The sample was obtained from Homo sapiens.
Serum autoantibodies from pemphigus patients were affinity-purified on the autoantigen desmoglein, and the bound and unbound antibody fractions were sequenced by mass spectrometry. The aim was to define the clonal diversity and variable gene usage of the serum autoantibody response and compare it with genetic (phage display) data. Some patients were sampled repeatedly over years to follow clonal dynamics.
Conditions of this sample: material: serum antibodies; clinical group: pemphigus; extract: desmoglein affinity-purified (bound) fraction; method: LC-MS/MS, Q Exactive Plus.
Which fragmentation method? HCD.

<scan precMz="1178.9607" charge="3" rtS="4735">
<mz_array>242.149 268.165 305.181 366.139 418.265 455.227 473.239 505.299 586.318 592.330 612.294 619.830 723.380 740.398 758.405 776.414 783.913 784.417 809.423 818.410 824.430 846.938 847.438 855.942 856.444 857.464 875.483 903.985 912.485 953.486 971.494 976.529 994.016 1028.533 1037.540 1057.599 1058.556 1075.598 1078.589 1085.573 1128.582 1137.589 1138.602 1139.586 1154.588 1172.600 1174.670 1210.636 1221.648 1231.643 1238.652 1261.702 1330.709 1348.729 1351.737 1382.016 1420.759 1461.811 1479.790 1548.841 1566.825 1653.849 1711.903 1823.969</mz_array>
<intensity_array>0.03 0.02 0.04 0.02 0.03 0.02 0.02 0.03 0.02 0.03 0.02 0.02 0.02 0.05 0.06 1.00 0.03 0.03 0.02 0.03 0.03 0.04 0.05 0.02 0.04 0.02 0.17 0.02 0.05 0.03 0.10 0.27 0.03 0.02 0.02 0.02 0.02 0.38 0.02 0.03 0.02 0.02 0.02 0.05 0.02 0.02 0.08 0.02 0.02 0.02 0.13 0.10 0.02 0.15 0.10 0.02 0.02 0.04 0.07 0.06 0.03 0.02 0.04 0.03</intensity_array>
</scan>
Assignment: GALTSGVHTFPAVLQSSGLYSLSSVVTVPSSSLGTK (very strong)
Elemental formula: C157H256N40O52
Calculated monoisotopic mass: 3533.8617 Da
Error: -0.4 ppm
Matched intensity: 93%
Backbone bonds with an ion: 26 of 35
From protein: Immunoglobulin heavy constant gamma 4 (IGHG4, P01861)
Position in protein: 44-79
Protein's organism: Homo sapiens
Order not fixed by the main ion series: G1-L3, T4-V7, P11-A12, P29-S30, G34-K36
Peak assignments: y3 = 305.18; y4 = 418.27; y5 = 505.30; y6 = 592.33; y8 = 776.41; y9 = 875.48; y10 = 976.53; y11 = 1075.60; y12 = 1174.67; y13 = 1261.70; y14 = 1348.73; y15 = 1461.81; y16 = 1548.84; y17 = 1711.90; y21++ = 1028.53; b3 = 242.15; b7 = 586.32; b8 = 723.38; b9 = 824.43; b10 = 971.49; b12 = 1139.59; b13 = 1238.65; b13++ = 619.83; b14 = 1351.74; b15 = 1479.79; b15++ = 740.40; b16 = 1566.83; b16++ = 783.91; b17 = 1653.85; b18++ = 855.94; b19 = 1823.97; b19++ = 912.49; b20++ = 994.02; b21++ = 1037.54; b23++ = 1137.59; b27++ = 1330.71; y8-H2O = 758.41; y9-H2O = 857.46; y11-H2O = 1057.60; b10-H2O = 953.49; b18-H2O++ = 846.94; b18-NH3++ = 847.44; b22-NH3++ = 1085.57; b23-H2O++ = 1128.58; b24-NH3++ = 1172.60; b25-H2O++ = 1221.65; internal-PAV = 268.17; b16++ isotope = 784.42; b18++ isotope = 856.44